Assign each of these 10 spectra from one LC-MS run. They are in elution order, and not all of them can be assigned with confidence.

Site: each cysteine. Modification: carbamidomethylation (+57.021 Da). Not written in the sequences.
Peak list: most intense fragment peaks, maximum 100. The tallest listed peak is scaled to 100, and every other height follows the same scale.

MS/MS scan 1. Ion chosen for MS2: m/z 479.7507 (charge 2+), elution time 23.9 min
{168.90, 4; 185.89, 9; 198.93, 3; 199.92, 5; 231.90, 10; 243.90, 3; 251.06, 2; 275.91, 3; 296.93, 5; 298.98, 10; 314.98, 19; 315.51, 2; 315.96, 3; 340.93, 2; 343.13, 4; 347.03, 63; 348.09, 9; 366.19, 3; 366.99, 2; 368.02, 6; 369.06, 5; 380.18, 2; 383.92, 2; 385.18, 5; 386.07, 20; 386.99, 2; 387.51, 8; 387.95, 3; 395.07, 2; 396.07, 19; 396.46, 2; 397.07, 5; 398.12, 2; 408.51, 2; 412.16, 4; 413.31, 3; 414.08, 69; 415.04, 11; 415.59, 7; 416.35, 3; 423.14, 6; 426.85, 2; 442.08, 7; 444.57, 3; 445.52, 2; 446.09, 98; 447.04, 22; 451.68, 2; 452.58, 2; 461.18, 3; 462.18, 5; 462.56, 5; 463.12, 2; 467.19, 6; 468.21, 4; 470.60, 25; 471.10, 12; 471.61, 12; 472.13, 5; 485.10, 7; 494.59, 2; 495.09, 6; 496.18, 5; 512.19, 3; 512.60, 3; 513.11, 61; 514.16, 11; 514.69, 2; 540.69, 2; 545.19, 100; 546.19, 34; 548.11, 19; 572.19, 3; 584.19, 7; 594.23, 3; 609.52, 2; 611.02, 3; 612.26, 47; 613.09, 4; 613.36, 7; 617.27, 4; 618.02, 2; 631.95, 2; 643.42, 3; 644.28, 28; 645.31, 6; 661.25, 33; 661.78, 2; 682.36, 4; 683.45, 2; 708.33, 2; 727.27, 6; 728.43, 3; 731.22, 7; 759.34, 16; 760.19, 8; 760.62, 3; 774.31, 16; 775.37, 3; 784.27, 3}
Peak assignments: nothing assigned
Proposed sequence: none found

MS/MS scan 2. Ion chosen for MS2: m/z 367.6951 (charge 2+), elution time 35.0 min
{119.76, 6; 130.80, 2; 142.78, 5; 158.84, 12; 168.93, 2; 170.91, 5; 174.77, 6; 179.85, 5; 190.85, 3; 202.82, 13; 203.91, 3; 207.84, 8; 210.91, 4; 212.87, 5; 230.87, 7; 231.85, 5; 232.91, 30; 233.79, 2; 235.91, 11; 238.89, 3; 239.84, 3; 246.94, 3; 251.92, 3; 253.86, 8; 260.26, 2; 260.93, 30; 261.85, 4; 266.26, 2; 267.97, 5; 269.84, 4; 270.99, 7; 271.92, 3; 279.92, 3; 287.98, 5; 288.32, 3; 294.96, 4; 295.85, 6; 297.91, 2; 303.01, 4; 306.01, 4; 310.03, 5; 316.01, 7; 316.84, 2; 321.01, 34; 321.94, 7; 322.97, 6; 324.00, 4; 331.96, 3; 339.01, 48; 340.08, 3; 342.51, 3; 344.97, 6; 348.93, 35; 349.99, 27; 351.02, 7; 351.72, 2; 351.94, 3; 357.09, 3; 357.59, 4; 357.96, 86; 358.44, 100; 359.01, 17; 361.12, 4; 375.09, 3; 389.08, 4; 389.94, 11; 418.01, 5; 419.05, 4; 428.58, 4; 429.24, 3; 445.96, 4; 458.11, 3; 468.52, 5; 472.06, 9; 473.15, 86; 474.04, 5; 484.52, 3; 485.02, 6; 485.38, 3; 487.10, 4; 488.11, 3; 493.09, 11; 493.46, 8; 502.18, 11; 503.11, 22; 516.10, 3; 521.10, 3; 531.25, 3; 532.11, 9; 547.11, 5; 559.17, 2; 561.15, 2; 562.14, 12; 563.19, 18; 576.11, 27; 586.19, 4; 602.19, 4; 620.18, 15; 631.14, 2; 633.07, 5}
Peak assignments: nothing assigned
Proposed sequence: no confident match

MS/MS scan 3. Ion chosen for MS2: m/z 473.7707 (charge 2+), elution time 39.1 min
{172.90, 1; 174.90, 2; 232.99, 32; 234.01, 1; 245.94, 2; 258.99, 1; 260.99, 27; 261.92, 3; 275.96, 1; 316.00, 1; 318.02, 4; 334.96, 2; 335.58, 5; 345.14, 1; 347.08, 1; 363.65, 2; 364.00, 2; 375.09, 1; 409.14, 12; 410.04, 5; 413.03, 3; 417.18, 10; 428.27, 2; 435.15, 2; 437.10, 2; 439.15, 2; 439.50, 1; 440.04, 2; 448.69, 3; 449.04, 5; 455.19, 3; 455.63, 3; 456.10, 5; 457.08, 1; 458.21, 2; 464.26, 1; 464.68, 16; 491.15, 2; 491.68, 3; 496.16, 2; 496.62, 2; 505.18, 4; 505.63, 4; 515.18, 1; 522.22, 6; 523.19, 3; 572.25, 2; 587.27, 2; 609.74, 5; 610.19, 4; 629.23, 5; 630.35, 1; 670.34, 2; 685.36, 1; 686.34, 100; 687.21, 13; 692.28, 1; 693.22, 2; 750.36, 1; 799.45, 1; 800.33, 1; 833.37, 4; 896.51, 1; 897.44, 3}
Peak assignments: 629.23 is y(7), 686.34 is y(8) +G, 833.37 is y(9) +F, 417.18 is y(9)^2+, 260.99 is b(2) +LF, 318.02 is b(3) +G, 232.99 is a(2), 464.68 is p-18^2+, 630.35 is y(7) isotope
Proposed sequence: LFGGGSPALK - near certain, 99%
PTMs: none; Mass error: -1.6 ppm

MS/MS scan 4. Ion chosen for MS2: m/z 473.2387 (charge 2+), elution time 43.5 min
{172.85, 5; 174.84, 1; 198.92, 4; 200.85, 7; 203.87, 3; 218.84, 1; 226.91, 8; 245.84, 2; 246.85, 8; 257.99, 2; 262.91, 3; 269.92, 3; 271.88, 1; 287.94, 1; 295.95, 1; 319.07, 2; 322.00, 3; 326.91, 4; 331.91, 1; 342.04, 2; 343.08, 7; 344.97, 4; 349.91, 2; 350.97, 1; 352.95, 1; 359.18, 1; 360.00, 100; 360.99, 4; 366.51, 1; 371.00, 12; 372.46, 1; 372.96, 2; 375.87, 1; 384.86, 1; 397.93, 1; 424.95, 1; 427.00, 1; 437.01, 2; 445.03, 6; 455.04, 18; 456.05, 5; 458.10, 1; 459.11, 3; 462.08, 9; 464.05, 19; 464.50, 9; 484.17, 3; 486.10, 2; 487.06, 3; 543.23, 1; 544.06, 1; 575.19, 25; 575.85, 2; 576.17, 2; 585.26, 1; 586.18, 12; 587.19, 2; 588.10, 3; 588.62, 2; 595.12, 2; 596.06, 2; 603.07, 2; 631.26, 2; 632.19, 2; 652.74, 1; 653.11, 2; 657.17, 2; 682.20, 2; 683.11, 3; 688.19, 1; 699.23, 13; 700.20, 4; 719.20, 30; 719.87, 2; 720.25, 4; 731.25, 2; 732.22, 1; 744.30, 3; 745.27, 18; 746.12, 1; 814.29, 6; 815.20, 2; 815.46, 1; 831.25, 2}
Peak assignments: nothing assigned
Proposed sequence: no confident match

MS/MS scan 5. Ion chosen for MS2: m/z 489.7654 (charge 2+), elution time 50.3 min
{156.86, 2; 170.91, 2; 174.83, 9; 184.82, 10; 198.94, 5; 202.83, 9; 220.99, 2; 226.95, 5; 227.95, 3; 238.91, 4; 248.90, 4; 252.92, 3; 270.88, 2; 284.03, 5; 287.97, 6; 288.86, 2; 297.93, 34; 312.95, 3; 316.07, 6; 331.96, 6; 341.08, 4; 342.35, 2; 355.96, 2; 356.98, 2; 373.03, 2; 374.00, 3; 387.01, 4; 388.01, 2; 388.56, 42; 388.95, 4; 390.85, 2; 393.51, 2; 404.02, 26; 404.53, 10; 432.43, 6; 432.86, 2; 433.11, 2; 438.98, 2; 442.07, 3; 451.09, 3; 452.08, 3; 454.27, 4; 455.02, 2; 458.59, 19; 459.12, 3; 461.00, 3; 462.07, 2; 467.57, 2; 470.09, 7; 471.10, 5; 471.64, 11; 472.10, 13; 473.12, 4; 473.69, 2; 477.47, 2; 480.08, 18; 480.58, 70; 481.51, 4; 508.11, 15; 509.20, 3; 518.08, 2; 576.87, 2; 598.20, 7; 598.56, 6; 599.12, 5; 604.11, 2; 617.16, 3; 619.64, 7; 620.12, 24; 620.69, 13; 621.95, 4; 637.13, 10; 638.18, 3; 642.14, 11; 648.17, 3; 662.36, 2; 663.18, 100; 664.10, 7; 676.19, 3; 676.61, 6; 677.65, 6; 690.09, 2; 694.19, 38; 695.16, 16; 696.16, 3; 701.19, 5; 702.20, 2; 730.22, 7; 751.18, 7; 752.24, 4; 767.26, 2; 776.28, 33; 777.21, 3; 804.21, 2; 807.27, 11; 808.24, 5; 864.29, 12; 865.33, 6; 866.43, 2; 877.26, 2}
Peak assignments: 451.09 is y(3) +YLR, 663.18 is y(5) +PD, 776.28 is y(6) +L, 388.56 is y(6)^2+, 877.26 is y(7) +T, 202.83 is b(2) +TT, 316.07 is b(3) +L, 804.21 is b(7), 433.11 is y(3)-18, 184.82 is b(2)-18, 297.93 is b(3)-18, 174.83 is y(1) or a(2), 480.58 is p-18^2+, 664.10 is y(5) isotope, 777.21 is y(6) isotope
Proposed sequence: TTLPDYLR - very likely, 85%; else something unlisted - long shot, 15%
PTMs: none; Mass error: -2.0 ppm

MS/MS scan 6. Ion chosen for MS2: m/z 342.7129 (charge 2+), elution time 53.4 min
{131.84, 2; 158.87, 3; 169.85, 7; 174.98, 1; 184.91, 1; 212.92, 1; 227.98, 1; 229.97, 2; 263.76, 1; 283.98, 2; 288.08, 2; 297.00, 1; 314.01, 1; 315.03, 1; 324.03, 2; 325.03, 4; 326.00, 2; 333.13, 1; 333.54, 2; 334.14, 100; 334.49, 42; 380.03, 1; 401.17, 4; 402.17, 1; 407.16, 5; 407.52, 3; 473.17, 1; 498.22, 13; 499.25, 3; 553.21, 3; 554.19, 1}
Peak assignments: nothing assigned
Proposed sequence: unidentified

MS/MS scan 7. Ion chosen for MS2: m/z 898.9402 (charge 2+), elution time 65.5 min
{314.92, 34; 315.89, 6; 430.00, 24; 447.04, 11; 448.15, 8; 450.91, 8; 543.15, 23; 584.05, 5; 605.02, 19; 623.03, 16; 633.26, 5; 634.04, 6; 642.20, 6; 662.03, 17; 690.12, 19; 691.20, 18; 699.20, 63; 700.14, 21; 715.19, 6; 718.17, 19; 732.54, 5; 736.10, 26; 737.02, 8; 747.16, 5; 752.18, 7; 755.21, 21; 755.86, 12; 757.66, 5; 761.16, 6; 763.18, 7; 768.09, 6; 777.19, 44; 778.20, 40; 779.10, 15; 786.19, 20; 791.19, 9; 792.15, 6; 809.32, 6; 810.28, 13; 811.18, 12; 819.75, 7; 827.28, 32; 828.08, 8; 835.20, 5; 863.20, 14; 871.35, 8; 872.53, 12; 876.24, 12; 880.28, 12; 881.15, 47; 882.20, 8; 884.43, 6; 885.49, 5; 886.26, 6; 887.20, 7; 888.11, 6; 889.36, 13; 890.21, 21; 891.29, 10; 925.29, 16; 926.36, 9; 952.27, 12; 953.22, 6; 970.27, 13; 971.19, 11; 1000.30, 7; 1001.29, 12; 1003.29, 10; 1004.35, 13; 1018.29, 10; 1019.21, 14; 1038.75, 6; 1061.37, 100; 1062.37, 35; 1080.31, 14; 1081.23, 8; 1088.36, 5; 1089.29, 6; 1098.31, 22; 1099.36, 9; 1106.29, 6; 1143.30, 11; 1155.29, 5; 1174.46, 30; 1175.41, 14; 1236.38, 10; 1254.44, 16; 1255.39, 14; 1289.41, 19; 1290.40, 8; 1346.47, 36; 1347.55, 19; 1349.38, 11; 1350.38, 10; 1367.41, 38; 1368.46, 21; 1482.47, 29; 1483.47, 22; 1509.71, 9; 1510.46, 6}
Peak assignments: nothing assigned
Proposed sequence: not identified

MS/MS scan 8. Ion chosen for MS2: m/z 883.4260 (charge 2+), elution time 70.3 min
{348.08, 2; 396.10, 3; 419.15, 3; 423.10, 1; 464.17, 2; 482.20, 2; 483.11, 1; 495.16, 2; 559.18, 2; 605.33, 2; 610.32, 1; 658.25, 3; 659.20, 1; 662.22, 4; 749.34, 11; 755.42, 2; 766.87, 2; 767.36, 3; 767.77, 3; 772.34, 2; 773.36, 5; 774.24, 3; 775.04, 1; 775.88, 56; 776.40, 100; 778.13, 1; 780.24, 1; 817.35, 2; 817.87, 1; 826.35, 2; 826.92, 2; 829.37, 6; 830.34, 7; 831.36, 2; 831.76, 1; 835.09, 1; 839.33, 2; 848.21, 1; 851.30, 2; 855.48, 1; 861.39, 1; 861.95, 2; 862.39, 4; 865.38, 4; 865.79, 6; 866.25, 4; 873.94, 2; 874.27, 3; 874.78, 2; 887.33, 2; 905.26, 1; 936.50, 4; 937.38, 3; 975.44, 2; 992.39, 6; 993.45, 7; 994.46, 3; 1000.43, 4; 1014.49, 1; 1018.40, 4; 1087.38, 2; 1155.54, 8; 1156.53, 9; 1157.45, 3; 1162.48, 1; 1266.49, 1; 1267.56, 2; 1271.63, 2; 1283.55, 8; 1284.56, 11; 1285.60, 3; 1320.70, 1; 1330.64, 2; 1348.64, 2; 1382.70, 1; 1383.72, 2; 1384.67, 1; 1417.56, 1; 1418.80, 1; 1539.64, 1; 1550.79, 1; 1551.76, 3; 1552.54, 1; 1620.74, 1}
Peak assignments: nothing assigned
Proposed sequence: no confident match

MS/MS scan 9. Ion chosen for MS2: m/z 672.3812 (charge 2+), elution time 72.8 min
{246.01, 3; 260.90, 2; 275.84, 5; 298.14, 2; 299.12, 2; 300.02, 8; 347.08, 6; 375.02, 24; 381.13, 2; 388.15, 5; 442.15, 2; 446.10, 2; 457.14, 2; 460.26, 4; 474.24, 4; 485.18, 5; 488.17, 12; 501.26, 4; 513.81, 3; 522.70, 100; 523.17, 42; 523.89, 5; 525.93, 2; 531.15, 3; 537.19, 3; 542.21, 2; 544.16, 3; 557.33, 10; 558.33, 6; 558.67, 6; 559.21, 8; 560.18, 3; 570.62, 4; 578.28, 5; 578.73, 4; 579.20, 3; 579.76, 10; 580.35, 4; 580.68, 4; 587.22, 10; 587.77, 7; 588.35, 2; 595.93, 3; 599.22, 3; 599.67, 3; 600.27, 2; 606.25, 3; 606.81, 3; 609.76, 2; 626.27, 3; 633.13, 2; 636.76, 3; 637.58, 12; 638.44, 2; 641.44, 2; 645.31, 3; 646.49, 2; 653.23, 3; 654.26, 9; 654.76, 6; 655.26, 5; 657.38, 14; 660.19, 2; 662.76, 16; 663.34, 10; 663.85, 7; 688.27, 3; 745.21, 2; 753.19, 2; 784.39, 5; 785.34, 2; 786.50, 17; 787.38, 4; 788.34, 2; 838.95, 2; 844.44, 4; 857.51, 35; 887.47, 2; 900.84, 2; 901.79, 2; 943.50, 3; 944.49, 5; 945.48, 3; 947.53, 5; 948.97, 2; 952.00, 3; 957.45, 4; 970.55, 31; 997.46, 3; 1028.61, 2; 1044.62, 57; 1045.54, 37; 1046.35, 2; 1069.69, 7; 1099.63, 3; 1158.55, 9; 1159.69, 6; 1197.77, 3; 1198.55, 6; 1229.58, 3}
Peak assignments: 246.01 is y(2) +VK, 347.08 is y(3) +T, 460.26 is y(4) +L, 557.33 is y(5) +P, 784.39 is y(7) +IN, 947.53 is y(8) +Y, 1044.62 is y(9) +P, 522.70 is y(9)^2+, 587.22 is y(10)^2+ +E, 300.02 is b(3) +GLE, 997.46 is b(9), 1197.77 is b(11) +TV, 654.26 is y(6)-17, 542.21 is b(5)-18, 663.34 is p-18^2+, 785.34 is y(7) isotope, 1045.54 is y(9) isotope
Proposed sequence: GLEPYINPLTVK - very likely, 95%
PTMs: none; Mass error: -1.3 ppm

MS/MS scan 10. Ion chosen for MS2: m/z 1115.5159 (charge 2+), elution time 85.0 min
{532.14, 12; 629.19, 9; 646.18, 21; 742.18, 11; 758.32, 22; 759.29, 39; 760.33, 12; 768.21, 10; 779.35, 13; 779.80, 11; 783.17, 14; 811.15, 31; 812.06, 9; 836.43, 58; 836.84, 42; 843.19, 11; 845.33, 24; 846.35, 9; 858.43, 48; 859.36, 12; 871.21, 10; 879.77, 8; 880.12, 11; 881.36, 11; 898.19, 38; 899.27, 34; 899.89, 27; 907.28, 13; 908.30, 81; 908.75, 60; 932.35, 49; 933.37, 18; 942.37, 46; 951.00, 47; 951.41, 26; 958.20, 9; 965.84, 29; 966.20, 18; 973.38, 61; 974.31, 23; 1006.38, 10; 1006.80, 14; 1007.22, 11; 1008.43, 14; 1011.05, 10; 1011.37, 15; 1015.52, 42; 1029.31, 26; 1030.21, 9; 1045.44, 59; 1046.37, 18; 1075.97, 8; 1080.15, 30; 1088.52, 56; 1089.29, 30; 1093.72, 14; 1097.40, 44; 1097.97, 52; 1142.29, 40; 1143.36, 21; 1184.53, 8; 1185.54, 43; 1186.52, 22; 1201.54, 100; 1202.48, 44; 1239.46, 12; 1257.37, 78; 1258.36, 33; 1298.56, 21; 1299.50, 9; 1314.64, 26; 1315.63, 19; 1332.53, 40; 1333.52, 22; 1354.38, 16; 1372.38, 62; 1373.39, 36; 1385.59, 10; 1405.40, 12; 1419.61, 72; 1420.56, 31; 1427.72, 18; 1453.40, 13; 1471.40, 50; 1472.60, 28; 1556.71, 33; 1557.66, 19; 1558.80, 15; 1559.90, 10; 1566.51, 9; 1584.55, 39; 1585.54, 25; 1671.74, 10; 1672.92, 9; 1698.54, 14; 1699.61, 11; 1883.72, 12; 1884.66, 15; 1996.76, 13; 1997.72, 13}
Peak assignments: nothing assigned
Proposed sequence: no confident match

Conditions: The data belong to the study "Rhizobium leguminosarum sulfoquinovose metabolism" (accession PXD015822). Sample origin: Rhizobium cf. leguminosarum. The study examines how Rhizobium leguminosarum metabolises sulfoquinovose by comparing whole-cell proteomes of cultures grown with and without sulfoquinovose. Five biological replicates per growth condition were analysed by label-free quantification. Recorded for this sample: material: whole cell lysate; treatment: sulfoquinovose. The proteins underwent trypsin digestion. Instrument: LTQ Orbitrap Elite, CID. Fragments were measured at unit resolution, so match them within 0.5 m/z.